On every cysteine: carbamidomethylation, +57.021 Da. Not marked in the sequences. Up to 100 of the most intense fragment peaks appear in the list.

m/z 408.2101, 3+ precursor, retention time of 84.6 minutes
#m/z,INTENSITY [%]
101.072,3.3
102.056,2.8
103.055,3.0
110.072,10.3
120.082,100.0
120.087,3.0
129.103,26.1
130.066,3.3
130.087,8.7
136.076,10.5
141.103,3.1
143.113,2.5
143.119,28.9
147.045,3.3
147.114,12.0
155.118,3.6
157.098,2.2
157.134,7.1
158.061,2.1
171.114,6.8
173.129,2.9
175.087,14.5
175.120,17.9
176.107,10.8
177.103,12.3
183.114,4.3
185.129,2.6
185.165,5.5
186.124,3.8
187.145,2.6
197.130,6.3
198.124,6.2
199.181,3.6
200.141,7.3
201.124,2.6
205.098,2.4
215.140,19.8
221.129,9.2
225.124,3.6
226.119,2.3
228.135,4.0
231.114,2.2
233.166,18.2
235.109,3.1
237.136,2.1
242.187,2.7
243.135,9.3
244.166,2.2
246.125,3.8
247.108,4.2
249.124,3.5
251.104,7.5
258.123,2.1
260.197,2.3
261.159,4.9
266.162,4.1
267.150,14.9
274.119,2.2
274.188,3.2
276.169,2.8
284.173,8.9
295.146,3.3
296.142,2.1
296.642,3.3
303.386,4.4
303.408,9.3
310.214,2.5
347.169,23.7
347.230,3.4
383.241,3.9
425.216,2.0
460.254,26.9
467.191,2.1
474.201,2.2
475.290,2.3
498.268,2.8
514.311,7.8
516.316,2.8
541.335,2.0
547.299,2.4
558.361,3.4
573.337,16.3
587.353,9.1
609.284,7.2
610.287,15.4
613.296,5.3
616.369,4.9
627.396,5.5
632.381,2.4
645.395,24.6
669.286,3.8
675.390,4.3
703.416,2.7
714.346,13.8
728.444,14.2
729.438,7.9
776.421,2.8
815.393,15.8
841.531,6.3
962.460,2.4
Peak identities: y1 at 147.11; y2 at 284.17; y3 at 383.24; y4 at 498.27; y5 at 613.30; y6 at 714.35; y7 at 815.39; y8 at 962.46; b2 at 261.16; y1-H2O at 129.10; y1-NH3 at 130.09; y2-H2O at 266.16; a2 at 233.17; internal DDVH at 467.19; immonium H at 110.07; immonium F at 120.08
Candidates, best first:
#1 IFFTTDDVHK | 99%
Species: Drosophila melanogaster
Observed mass: 1221.608 Da
Stretches of unproven order: I1-F2

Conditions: Origin (species): Drosophila melanogaster. The proteins had been digested by trypsin. How were the ions fragmented? By HCD.